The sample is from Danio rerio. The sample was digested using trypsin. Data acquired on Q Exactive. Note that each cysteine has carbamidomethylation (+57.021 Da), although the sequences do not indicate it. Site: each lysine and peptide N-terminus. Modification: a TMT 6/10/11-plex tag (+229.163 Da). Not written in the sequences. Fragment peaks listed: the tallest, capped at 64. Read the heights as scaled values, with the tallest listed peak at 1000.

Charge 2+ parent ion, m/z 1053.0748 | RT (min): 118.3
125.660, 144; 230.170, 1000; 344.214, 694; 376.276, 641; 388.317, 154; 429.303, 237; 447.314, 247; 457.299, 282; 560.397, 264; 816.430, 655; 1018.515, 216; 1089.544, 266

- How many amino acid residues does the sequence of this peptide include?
  Length: 15 residues.

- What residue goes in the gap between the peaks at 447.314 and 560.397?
  The gap is 113.083, which matches leucine or isoleucine (L/I), residue mass 113.084.

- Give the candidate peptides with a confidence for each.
  NLTEEMAALDDIIAK
Conf.: very high
Also possible: n/a

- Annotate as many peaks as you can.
  cleaved tag 230.170, b1 344.214, y1 376.276, a2 429.303, y2 447.314, b2 457.299, y3 560.397, b5 816.430, b7 1018.515, b8 1089.544

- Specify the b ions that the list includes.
  b1, b2, b5, b7 and b8.

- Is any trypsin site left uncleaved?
  Missed sites: 0.